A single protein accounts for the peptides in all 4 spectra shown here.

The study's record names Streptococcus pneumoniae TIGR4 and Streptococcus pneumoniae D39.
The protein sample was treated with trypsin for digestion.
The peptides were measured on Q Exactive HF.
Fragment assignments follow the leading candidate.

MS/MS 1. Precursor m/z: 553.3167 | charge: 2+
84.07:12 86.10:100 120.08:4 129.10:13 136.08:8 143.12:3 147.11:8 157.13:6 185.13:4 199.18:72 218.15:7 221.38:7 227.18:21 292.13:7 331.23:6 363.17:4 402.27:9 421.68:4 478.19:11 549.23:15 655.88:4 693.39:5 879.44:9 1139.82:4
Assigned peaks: 147.11 (y1 +K) | 218.15 (y2 +A) | 331.23 (y3 +I) | 402.27 (y4 +A) | 693.39 (y6 +YQ) | 879.44 (y8 +AD) | 227.18 (b2 +LL) | 129.10 (y1-H2O) | 199.18 (a2) | 157.13 (internal-LA-CO) | 185.13 (internal-LA) | 292.13 (internal-YQ) | 363.17 (internal-YQA) | 478.19 (internal-ADYQ) | 86.10 (Imm-L/I) | 136.08 (Imm-Y)
Proposed sequence: LLADYQAIAK [99%]

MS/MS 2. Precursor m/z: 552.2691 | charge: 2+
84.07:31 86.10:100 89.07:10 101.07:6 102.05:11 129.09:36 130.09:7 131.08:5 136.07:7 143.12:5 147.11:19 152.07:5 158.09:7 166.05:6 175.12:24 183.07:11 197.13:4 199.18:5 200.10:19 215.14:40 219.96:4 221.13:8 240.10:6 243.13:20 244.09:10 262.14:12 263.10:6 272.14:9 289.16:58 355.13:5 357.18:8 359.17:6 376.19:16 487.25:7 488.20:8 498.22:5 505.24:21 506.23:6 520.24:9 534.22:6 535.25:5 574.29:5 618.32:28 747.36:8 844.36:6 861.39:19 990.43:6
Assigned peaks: 175.12 (y1 +R) | 376.19 (y3 +NS) | 505.24 (y4 +E) | 618.32 (y5 +L) | 747.36 (y6 +E) | 243.13 (b2 +IE) | 357.18 (b3 +N) | 158.09 (y1-NH3) | 359.17 (y3-NH3) | 488.20 (y4-NH3) | 215.14 (a2) | 244.09 (internal-EN) | 86.10 (Imm-L/I) | 102.05 (Imm-E)
Proposed sequence: IENELENSR [99%]

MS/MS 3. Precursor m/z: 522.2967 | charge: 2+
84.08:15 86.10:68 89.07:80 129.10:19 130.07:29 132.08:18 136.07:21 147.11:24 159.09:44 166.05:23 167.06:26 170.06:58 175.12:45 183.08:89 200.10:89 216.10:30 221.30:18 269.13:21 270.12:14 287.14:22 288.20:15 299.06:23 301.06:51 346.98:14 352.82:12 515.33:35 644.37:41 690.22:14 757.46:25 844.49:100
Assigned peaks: 175.12 (y1 +R) | 288.20 (y2 +L) | 515.33 (y4 +NI) | 644.37 (y5 +E) | 757.46 (y6 +L) | 844.49 (y7 +S) | 200.10 (b2 +AQ) | 287.14 (b3 +S) | 183.08 (b2-NH3) | 269.13 (b3-H2O) | 86.10 (Imm-L/I)
Proposed sequence: AQSLENILR [99%]

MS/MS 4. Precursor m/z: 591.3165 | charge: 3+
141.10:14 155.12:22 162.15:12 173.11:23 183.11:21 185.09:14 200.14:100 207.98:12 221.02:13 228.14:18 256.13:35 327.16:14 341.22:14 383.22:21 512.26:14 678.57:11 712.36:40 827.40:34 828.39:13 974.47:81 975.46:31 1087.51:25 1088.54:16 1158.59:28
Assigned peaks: 383.22 (y3 +HAR) | 512.26 (y4 +E) | 827.40 (y7 +DTV) | 974.47 (y8 +F) | 1158.59 (y10 +AI) | 228.14 (b2 +NL) | 341.22 (b3 +L) | 200.14 (a2)
Proposed sequence: NLLATTAIFDTVEHAR [99%]

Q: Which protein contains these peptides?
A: Chromosome partition protein Smc (smc, A0A0H2ZNG5, Streptococcus pneumoniae).

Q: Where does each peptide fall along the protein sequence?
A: IENELENSR (402-410), LLADYQAIAK (451-460), AQSLENILR (490-498), NLLATTAIFDTVEHAR (619-634).

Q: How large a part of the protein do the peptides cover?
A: 44 of 1179 residues, which is 4%.